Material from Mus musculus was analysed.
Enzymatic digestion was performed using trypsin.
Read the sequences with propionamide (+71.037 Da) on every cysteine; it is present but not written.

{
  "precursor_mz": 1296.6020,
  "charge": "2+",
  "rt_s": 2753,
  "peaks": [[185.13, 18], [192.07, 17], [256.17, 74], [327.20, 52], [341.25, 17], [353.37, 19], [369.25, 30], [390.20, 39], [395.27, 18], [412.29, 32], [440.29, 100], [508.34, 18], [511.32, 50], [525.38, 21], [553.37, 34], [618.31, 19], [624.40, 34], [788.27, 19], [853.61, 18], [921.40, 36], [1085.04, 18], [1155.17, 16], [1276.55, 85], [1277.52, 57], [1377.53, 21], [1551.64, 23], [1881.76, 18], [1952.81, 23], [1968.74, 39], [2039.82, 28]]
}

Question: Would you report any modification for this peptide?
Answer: Nope.

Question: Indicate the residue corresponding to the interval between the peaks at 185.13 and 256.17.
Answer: Here the gap is 71.04, a match for alanine (A) with its residue mass of 71.04.

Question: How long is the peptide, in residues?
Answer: The peptide has 24 residues.

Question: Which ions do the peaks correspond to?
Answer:
y3: 390.20
y5: 618.31
y7: 921.40
y10: 1276.55
y13: 1551.64
y16: 1881.76
y18: 2039.82
b2: 185.13
b3: 256.17
b4: 369.25
b5: 440.29
b6: 553.37
b7: 624.40
a4: 341.25
a5: 412.29
a6: 525.38
internal-AALA: 327.20
internal-PEECEE: 788.27

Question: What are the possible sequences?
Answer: LAALALASSENSSTPEECEEVNEK
Probability: 99%
Other candidates: n/a

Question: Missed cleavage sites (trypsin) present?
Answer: Missed cleavages: none.